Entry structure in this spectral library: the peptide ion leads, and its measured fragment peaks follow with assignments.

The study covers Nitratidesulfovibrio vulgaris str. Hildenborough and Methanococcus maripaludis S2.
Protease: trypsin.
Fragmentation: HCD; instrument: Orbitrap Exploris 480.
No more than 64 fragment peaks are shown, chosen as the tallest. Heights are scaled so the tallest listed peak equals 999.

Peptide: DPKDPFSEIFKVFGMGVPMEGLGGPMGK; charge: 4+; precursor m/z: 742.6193
104.0532  71 imm M
120.0806  48 imm F
129.1024  162 y1-H2O
136.0763  39
153.1027  111
201.1059  218 int(PM-CO)
204.1349  91 y2
226.1561  39 int(PK)
229.1006  170 int(PM)
235.1453  62
263.1397  80
341.1827  156 b3
358.1444  137 int(PME)
415.1673  75 int(PMEG)
432.2270  100 y4
443.2634  58
456.2101  145 b4
464.2336  39
489.2495  118 y5
492.2296  34
500.2539  32
528.2518  82 y11-H2O++
537.2607  999 y11++
546.2719  334 y6
563.3010  35
612.2689  39
620.3231  65
659.3547  85 y7
686.7855  40
700.3342  47 b6
716.3769  341 y8
719.3950  88
737.4008  72
738.3891  38
767.3919  81 b13-NH3++
775.9001  47 b13++
804.4135  74 b14++
827.4136  82 y9-H2O
831.9240  36
840.9280  127
845.4202  449 y9
866.4654  69
870.3964  47
876.4647  114
881.4643  51
884.4621  35
890.4622  142
892.9974  188
898.4431  230 b16++
914.4668  48
916.4125  79 b8
933.9821  74
942.5378  57
947.9780  177 b17++
976.4614  235 y10
978.5090  55
979.5268  80
1029.4904  104 b9
1061.5345  41
1073.5126  520 y11
1090.5867  47
1108.5768  51
1176.5544  89 b10
1439.7421  41
Confidence in the match: confident, 99%

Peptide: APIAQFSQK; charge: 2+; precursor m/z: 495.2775
101.0716  39 imm Q
120.0822  19 imm F
129.1027  116 y1-H2O
130.0864  49 y1-NH3
136.0771  12
141.1028  315 a2
147.1136  81 y1
157.1353  14
159.0930  29
169.0978  376 b2
173.0575  13
175.1199  45
183.1498  312 int(PI-CO)
199.1827  24
200.1040  46 int(AQ)
201.1256  15
211.1450  125 int(PI)
216.0998  16 int(SQ)
225.0997  48
240.1358  28
257.1630  23 y2-H2O
258.1465  49 y2-NH3
275.1722  45 y2
282.1822  120 b3
286.1428  40
313.1896  20 int(IAQ)
325.2270  16 a4
338.1834  22
345.1629  21
347.1764  26
353.2198  65 b4
362.2047  135 y3
375.2011  13
381.6663  13
410.2427  40 int(PIAQ)
416.2007  13
450.7500  12 y8-H2O++
451.2464  53 y8-NH3++
459.7579  738 y8++
481.2815  19 b5
486.2430  28
486.7584  15 prec-NH3++
503.2582  29
509.2752  164 y4
557.3132  29 int(PIAQF)
590.2925  187
612.3474  16
613.3606  14
619.3195  43 y5-H2O
620.3108  94 y5-NH3
637.3333  162 y5
673.3345  18
685.3563  13
690.3571  13 y6-H2O
691.3464  59 y6-NH3
703.3748  106
708.3705  999 y6
761.3323  14
762.3380  28
773.4105  14
803.4590  14
804.4359  38 y7-NH3
821.4558  612 y7
918.5070  96 y8
Confidence in the match: confident, 99%